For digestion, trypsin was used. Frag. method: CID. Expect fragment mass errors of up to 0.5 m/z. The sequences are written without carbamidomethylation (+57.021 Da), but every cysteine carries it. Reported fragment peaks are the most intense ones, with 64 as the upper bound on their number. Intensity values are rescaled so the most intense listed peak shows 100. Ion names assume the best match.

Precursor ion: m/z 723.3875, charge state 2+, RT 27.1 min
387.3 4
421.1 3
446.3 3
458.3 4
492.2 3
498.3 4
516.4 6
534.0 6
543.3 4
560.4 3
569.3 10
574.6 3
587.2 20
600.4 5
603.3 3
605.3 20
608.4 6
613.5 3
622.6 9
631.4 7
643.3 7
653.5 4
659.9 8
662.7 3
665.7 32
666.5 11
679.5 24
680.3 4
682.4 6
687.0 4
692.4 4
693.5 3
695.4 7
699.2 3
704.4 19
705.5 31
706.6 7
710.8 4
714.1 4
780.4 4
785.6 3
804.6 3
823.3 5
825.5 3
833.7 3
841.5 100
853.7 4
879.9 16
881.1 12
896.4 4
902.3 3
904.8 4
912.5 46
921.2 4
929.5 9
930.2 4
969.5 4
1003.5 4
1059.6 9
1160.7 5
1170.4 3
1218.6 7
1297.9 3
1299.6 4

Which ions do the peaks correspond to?
m/z 643.3: y6
m/z 841.5: y8
m/z 912.5: y9
m/z 1059.6: y10
m/z 1160.7: y11
m/z 631.4: y12(2+)
m/z 387.3: b4
m/z 605.3: b6
m/z 1299.6: b13
m/z 458.3: y4-NH3
m/z 516.4: b5-H2O
m/z 587.2: b6-H2O

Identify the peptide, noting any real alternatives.
IATTFAPTPAQAEK (99%)

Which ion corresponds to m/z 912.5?
The peak at m/z 912.5 is assigned to y9, which represents the last 9 residues (APTPAQAEK), charge 1+.

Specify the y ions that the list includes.
y6, y8, y9, y10, y11 and y12.

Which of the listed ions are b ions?
b4, b6 and b13.